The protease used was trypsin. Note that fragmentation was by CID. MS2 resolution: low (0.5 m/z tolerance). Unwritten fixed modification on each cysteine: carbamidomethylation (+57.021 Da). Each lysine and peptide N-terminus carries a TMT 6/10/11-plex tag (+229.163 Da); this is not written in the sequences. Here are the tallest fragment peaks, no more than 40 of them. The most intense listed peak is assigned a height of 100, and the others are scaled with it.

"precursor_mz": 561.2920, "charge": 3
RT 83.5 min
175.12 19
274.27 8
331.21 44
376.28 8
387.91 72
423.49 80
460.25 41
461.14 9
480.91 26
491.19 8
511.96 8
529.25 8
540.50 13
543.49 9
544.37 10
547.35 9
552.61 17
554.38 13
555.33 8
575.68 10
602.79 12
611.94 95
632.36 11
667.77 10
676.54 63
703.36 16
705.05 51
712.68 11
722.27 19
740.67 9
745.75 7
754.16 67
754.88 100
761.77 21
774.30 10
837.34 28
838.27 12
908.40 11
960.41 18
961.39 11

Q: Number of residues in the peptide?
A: 14 amino acid residues.

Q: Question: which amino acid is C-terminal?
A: Arginine [R].

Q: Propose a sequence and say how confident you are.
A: TSVDAAADYVEGVR (near certain)

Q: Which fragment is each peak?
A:
611.94	b10^2
423.49	b7^2
387.91	b6^2
754.16	b13^2
676.54	y13^2 or b11^2
705.05	b12^2
331.21	y3 or b1
460.25	y4
837.34	y7
480.91	b8^2
175.12	y1
722.27	y6
960.41	b8
703.36	b5
838.27	y7 isotope
602.79	b10-H2O^2
632.36	b4
908.40	y8
961.39	b8 isotope
774.30	b6
461.14	y4 isotope
274.27	y2

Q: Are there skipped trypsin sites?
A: No.